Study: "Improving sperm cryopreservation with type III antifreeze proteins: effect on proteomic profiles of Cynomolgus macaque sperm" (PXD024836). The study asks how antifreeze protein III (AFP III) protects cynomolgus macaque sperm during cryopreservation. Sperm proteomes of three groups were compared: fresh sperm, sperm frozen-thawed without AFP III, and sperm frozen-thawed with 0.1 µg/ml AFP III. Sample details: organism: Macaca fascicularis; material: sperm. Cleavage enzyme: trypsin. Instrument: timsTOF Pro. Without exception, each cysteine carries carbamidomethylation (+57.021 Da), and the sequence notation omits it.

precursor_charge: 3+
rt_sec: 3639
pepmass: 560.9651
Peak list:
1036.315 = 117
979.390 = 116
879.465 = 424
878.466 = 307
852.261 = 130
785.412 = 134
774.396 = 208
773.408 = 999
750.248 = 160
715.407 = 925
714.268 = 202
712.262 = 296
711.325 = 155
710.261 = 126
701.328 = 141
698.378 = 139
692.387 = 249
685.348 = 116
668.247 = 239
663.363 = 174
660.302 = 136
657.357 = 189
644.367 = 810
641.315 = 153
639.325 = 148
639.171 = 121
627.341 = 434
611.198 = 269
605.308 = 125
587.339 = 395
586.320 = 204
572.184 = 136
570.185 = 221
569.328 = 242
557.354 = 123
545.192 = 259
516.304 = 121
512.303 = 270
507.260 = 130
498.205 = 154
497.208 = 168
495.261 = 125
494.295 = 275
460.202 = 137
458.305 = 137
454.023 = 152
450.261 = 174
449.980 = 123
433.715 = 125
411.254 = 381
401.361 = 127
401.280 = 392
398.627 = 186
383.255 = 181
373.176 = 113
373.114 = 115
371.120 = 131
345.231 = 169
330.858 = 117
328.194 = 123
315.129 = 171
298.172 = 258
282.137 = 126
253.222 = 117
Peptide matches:
* PSILTYQYAQDLIR	secure, 99%
PTMs: none | Calculated monoisotopic mass: 1679.8883 Da | Mass error: -8.8 ppm | Backbone bonds with an ion: 8 of 13 | Precursor neutral mass: 1679.873 Da | Stretches of unproven order: P1-I3, Y6-Q7, L12-R14
Ion assignments:
b3: 298.17
int AQD: 315.13
y3: 401.28
b4: 411.25
b5-H2O: 494.30
y8-NH3^2+: 495.26
b5: 512.30
y4: 516.30
y5-NH3: 627.34
y5: 644.37
b6-H2O: 657.36
y6-NH3: 698.38
y6: 715.41
b7-H2O: 785.41
y7: 878.47